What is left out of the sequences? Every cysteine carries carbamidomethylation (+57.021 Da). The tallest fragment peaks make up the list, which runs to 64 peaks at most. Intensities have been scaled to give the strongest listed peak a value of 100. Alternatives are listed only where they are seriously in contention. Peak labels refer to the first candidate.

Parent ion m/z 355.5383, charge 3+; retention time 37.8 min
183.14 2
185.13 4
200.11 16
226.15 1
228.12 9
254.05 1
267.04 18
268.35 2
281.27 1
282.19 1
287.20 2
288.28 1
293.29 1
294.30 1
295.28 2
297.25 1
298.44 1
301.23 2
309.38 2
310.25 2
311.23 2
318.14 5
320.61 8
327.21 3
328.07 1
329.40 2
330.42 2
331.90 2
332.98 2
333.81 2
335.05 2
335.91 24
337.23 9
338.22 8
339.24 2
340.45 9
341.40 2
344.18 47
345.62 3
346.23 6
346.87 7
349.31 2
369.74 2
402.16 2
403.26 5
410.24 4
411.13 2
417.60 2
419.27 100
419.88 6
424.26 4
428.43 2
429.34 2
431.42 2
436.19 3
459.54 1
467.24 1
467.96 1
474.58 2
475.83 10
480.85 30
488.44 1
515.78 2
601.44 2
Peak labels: [(200.11, "a(2)"), (228.12, "b(2)"), (327.21, "b(3)"), (369.74, "y(6) 2+"), (419.27, "y(7) 2+"), (475.83, "y(8) 2+")]
Best candidate: NIVHIGHFK 0.99
Mods: none; Chemical formula: C50H77N15O11; Monoisotopic mass: 1063.5927 Da; Precursor error: +0.3 ppm; Explained intensity: 35%; Source protein: Uncharacterized hydrolase SAV1398 (SAV1398, Q99U87); Residues: 225-233; Taxon: Staphylococcus aureus; Precursor neutral mass: 1063.593 Da

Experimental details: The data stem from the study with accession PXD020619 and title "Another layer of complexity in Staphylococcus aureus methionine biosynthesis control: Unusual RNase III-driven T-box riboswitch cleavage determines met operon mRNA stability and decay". Species: Staphylococcus aureus subsp. aureus str. Newman. The proteins had been digested by trypsin. How were the ions fragmented? By CID. MS2 resolution: low (0.5 m/z tolerance).